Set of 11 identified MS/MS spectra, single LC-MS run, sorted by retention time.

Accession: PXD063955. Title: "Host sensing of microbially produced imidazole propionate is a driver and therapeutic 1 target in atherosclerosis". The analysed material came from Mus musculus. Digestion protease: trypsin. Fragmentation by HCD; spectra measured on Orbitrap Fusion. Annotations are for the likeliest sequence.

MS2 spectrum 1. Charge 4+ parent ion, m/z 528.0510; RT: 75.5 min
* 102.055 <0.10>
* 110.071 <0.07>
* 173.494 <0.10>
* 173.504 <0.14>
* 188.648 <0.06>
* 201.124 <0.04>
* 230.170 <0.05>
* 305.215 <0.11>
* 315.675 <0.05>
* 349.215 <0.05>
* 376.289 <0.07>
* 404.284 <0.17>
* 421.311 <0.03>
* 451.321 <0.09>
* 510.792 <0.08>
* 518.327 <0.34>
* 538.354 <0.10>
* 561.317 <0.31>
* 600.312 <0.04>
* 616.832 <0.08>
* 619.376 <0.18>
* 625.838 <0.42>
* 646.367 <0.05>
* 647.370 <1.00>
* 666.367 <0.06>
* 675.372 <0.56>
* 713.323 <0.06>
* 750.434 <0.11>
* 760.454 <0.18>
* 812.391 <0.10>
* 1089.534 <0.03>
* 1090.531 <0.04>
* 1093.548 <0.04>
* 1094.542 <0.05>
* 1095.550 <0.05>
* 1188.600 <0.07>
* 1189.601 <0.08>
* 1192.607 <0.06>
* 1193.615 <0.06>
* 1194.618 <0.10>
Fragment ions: 451.321: y1; 538.354: y2; 750.434: y4; 510.792: y6²⁺; 561.317: y7²⁺; 625.838: y8²⁺; 675.372: y9²⁺; 404.284: b1; 518.327: b2; 647.370: b3; 760.454: b4; 616.832: y8-H2O²⁺; 666.367: y9-H2O²⁺; 376.289: a1; 619.376: a3; 102.055: E immonium; 305.215: tag ion
Top candidate: (tmtpro)-VNEIVETNRPDSK(tmtpro)
Estimated probability: 0.99
Monoisotopic mass: 2108.1723 Da
Mass error: +1.2 ppm
Source protein: 26S proteasome non-ATPase regulatory subunit 6 (Psmd6, Q99JI4)
Organism: Mus musculus

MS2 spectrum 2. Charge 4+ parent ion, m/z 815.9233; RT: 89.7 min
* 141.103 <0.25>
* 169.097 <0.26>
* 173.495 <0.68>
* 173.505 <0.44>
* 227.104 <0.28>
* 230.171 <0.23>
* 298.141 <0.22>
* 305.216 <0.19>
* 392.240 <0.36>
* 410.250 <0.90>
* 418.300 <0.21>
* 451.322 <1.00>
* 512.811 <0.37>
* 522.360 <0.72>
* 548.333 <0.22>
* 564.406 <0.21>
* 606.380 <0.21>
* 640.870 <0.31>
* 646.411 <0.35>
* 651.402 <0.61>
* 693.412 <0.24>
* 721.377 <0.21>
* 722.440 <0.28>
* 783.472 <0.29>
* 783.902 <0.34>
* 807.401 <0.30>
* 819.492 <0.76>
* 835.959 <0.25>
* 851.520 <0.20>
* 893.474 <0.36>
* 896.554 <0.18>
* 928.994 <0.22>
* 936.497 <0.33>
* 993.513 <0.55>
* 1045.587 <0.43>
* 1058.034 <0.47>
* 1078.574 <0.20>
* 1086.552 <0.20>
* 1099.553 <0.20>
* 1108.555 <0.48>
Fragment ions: 451.322: y1; 522.360: y2; 651.402: y3; 722.440: y4; 819.492: y5; 410.250: y5²⁺; 1045.587: y7; 418.300: b1; 606.380: b3; 693.412: b4; 936.497: b6; 1078.574: b8; 835.959: b10²⁺; 893.474: b11²⁺; 928.994: b12²⁺; 993.513: b13²⁺; 1058.034: b14²⁺; 1108.555: b15²⁺; 1099.553: b15-H2O²⁺; 141.103: internal PA-CO; 169.097: internal PA; 227.104: internal PE; 298.141: internal EPA; 305.216: tag ion
Top candidate: (tmtpro)-LSTSQDAAC(cam)K(tmtpro)DAEETPEPAEAK(tmtpro)
Estimated probability: 0.99
Monoisotopic mass: 3259.6700 Da
Mass error: -1.8 ppm
Source protein: Serine/threonine-protein phosphatase 6 regulatory subunit 3 (Ppp6r3, Q922D4)
Organism: Mus musculus

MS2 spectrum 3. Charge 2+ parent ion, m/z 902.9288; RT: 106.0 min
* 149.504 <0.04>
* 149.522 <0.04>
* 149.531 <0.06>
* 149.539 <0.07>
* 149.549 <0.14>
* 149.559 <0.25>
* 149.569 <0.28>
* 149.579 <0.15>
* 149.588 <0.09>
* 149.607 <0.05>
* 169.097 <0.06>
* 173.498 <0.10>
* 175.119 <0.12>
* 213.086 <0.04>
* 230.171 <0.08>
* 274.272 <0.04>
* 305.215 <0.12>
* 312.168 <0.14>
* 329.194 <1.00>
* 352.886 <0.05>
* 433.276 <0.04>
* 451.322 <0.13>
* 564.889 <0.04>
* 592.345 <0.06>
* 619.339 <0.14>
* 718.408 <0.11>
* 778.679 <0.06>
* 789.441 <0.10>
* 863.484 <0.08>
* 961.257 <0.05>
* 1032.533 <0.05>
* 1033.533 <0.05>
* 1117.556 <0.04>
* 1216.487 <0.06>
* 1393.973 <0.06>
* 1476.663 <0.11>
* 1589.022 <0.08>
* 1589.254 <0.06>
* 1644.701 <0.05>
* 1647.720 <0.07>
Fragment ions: 175.119: y1; 329.194: y3; 592.345: b2; 1117.556: b6; 1476.663: b9; 312.168: y3-NH3; 305.215: tag ion
Top candidate: (tmtpro)-WTYYQAEDDPGR
Estimated probability: 0.90
Monoisotopic mass: 1803.8389 Da
Mass error: +2.3 ppm
Source protein: Lanosterol synthase (Lss, Q8BLN5)
Organism: Mus musculus

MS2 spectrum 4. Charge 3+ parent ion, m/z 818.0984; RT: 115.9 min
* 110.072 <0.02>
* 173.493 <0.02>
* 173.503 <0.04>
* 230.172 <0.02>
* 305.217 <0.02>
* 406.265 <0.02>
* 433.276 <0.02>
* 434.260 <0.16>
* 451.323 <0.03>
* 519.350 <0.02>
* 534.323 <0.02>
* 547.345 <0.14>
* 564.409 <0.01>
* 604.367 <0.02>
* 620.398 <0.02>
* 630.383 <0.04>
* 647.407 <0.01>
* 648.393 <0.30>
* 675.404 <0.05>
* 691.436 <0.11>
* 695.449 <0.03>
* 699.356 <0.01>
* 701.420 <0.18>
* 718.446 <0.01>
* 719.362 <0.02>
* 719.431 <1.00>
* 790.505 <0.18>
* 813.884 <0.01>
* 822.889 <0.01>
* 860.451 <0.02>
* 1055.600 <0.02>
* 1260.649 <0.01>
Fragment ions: 451.323: y1; 564.409: y2; 695.449: y3; 1055.600: y6; 433.276: b1; 534.323: b2; 860.451: b5; 1260.649: b9; 699.356: b10²⁺; 822.889: b12²⁺; 813.884: b12-H2O²⁺; 110.072: H immonium; 305.217: tag ion
Top candidate: (tmtpro)-QTPNDLTGEHSC(cam)IMLK(tmtpro)
Estimated probability: 0.90
Monoisotopic mass: 2451.2747 Da
Mass error: -0.5 ppm
Source protein: RNA cytidine acetyltransferase (Nat10, Q8K224)
Organism: Mus musculus

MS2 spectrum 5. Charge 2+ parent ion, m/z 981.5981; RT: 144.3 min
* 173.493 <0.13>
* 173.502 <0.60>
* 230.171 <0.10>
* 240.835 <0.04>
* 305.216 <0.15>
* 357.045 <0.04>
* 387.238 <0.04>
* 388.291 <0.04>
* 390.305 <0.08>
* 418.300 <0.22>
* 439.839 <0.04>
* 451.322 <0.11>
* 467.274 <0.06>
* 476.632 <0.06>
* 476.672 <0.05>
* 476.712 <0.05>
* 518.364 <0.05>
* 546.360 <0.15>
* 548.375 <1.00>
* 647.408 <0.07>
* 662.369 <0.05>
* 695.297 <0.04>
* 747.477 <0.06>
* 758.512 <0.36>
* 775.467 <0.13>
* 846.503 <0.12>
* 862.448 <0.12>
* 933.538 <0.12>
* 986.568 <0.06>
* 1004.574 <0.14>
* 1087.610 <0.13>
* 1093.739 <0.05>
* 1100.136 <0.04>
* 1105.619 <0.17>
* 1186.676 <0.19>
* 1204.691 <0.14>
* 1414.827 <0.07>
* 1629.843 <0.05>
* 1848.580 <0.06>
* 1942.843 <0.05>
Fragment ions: 451.322: y1; 548.375: y2; 758.512: y4; 418.300: b1; 546.360: b2; 647.408: b3; 775.467: b4; 846.503: b5; 933.538: b6; 1004.574: b7; 1105.619: b8; 1204.691: b9; 1414.827: b11; 986.568: b7-H2O; 1087.610: b8-H2O; 1186.676: b9-H2O; 390.305: a1; 518.364: a2; 747.477: a4; 305.216: tag ion
Top candidate: (tmtpro)-LQTQASATVPIPK(tmtpro)
Estimated probability: 0.99
Monoisotopic mass: 1961.1807 Da
Mass error: +0.5 ppm
Source protein: Vigilin (Hdlbp, Q8VDJ3)
Organism: Mus musculus

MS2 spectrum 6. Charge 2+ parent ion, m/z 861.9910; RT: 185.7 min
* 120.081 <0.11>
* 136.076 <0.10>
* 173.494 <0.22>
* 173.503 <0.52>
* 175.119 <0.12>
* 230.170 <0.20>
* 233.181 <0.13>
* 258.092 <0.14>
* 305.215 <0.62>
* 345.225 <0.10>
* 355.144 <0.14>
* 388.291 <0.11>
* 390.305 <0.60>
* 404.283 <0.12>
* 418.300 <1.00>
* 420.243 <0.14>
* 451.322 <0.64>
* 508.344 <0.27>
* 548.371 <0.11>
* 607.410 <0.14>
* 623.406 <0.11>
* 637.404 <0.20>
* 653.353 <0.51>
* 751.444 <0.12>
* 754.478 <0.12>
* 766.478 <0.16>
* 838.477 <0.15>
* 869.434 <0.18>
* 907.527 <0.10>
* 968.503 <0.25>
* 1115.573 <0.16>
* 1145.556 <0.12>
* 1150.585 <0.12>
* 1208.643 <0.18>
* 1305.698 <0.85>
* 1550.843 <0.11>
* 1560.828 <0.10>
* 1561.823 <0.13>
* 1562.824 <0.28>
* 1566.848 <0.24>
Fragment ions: 451.322: y1; 637.404: y2; 751.444: y3; 838.477: y4; 1208.643: y7; 1305.698: y8; 653.353: y8²⁺; 418.300: b1; 390.305: a1; 258.092: internal PC(cam); 355.144: internal PPC(cam); 305.215: tag ion
Top candidate: (tmtpro)-IPPC(cam)ISNWK(tmtpro)
Estimated probability: 0.90
Monoisotopic mass: 1721.9784 Da
Mass error: -6.3 ppm
Source protein: SNW domain-containing protein 1 (Snw1, Q9CSN1)
Organism: Mus musculus
Likely interfering peptide: (tmtpro)-DSTFNVFVGK(tmtpro) (2+), giving 508.344: y2; 607.410: y3; 754.478: y4; 869.434: b5; 968.503: b6; 1115.573: b7

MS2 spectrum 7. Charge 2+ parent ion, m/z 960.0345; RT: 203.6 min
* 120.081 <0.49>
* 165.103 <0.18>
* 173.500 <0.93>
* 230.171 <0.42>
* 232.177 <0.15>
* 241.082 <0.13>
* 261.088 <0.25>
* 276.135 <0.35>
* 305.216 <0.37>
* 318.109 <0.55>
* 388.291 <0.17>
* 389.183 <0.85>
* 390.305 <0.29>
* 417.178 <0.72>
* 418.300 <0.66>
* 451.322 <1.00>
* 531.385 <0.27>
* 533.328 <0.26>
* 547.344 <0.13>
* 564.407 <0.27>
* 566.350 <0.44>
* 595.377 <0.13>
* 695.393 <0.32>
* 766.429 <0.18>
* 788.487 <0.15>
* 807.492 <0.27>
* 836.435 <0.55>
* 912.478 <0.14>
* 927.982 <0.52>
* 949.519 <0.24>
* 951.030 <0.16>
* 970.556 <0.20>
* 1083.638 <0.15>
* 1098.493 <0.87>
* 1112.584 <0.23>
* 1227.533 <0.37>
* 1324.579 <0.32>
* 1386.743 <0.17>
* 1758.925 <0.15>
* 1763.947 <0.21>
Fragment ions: 451.322: y1; 564.407: y2; 807.492: y4; 970.556: y5; 1083.638: y6; 1386.743: y9; 418.300: b1; 533.328: b2; 836.435: b5; 949.519: b6; 1112.584: b7; 390.305: a1; 951.030: precursor-H2O²⁺; 305.216: tag ion
Top candidate: (tmtpro)-LDSTDIYNELK(tmtpro)
Estimated probability: 0.99
Monoisotopic mass: 1918.0545 Da
Mass error: -0.0 ppm
Source protein: Tripeptidyl-peptidase 2 (Tpp2, Q64514)
Organism: Mus musculus

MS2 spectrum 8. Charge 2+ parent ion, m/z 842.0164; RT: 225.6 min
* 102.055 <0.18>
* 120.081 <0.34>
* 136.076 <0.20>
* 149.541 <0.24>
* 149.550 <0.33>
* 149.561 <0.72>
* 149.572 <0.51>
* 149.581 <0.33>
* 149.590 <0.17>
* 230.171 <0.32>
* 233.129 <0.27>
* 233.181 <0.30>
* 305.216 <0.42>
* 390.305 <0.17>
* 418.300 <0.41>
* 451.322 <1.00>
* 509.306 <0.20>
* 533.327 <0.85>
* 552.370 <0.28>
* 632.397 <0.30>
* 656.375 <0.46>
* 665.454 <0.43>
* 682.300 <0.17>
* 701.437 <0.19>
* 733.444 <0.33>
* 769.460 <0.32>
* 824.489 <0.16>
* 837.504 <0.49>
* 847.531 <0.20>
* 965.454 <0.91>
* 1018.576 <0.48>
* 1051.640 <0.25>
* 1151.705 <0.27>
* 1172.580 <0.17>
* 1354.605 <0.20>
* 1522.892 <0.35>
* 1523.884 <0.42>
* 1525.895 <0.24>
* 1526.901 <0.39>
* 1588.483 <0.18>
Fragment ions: 451.322: y1; 552.370: y2; 665.454: y3; 837.504: y5; 1051.640: y7; 418.300: b1; 533.327: b2; 632.397: b3; 733.444: b4; 1018.576: b7; 390.305: a1; 305.216: tag ion
Top candidate: (tmtpro)-LDVTLGDLTK(tmtpro)
Estimated probability: 0.99
Monoisotopic mass: 1682.0111 Da
Mass error: +4.2 ppm
Source protein: Phosphatidylinositol 3,4,5-trisphosphate 5-phosphatase 2 (Inppl1, Q6P549)
Organism: Mus musculus
Likely interfering peptide: (tmtpro)-GFFIC(cam)DQPYEPVSPYSC(cam)R (3+), giving 509.306: b2; 656.375: b3; 682.300: y5; 769.460: b4; 965.454: y8; 1172.580: b7

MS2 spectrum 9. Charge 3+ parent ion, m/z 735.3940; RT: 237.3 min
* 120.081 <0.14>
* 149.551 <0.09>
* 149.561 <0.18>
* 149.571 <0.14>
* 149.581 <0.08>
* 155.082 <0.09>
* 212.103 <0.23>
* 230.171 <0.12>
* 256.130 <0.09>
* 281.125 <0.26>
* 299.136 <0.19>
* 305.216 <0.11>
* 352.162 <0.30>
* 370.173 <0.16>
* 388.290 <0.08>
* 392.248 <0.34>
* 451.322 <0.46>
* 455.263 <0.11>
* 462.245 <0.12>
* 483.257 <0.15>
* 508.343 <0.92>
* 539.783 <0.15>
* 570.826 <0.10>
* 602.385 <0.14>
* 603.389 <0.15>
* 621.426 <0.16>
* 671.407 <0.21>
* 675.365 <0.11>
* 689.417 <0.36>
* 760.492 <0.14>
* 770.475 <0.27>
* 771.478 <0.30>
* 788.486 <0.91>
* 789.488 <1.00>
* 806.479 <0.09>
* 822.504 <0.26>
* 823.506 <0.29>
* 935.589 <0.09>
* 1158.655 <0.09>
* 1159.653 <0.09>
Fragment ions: 451.322: y1; 392.248: b1; 675.365: b4; 120.081: F immonium; 305.216: tag ion
Top candidate: (tmtpro)-SPEGFLC(cam)SSIEELK(tmtpro)
Estimated probability: 0.90
Monoisotopic mass: 2203.1692 Da
Mass error: -4.1 ppm
Source protein: PAN2-PAN3 deadenylation complex catalytic subunit Pan2 (Pan2, Q8BGF7)
Organism: Mus musculus
Likely interfering peptide: (tmtpro)-SPISVPGGSALISNLGK(tmtpro) (3+), giving 508.343: y2; 602.385: b3; 621.426: y3; 689.417: b4; 788.486: b5; 822.504: y5; 935.589: y6

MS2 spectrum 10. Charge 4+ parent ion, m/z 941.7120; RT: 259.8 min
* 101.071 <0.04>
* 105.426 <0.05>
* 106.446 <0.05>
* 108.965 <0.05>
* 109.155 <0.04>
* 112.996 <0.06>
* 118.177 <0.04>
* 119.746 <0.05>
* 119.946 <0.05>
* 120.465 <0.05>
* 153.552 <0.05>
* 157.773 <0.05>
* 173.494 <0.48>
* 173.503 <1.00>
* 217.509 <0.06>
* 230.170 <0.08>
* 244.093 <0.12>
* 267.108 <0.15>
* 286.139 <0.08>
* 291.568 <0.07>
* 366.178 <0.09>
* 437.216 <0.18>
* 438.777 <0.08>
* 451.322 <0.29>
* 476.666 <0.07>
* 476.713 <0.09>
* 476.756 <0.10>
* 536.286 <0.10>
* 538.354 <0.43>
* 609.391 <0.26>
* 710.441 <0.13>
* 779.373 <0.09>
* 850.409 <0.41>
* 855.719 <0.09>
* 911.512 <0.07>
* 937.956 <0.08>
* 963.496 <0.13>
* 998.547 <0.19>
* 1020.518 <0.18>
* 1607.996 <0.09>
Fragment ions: 451.322: y1; 538.354: y2; 609.391: y3; 710.441: y4; 911.512: y7; 998.547: y8; 267.108: b2; 366.178: b3; 437.216: b4; 536.286: b5; 779.373: b7; 850.409: b8; 963.496: b9; 1020.518: b10; 244.093: internal EN; 286.139: internal GLD; 101.071: Q immonium
Top candidate: (ac)-SHVAVENALGLDQQFAGLDLNSSDNQSGGSTASK(tmtpro)
Estimated probability: 0.90
Monoisotopic mass: 3762.8257 Da
Mass error: -1.8 ppm
Source protein: ATP-dependent RNA helicase DDX3X (Ddx3x, Q62167)
Organism: Mus musculus

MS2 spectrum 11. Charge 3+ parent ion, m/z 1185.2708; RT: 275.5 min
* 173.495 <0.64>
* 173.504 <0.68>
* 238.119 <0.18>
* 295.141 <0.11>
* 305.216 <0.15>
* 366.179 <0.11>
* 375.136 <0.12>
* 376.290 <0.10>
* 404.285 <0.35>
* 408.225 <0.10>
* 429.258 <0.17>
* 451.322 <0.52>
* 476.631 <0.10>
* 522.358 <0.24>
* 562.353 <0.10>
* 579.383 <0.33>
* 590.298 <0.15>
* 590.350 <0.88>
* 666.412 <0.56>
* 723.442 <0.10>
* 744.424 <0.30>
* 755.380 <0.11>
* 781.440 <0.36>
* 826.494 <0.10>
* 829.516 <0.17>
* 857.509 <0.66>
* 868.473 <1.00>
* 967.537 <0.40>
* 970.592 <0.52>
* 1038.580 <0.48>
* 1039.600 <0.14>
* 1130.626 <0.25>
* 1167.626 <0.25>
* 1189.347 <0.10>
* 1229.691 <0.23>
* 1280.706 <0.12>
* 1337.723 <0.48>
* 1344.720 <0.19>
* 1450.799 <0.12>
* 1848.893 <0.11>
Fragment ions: 451.322: y1; 522.358: y2; 579.383: y3; 666.412: y4; 781.440: y5; 868.473: y6; 967.537: y7; 1038.580: y8; 1167.626: y9; 1280.706: y10; 1337.723: y11; 404.285: b1; 590.350: b3; 744.424: b5; 857.509: b6; 970.592: b7; 1130.626: b8; 1229.691: b9; 1344.720: b10; 1848.893: b15; 376.290: a1; 562.353: a3; 829.516: a6; 375.136: internal C(cam)VD; 305.216: tag ion
Top candidate: (tmtpro)-VGEPGILC(cam)VDC(cam)SEAGPGTLGLEAVSDSGAK(tmtpro)
Estimated probability: 0.99
Monoisotopic mass: 3552.7937 Da
Mass error: -0.9 ppm
Source protein: Filamin-B (Flnb, Q80X90)
Organism: Mus musculus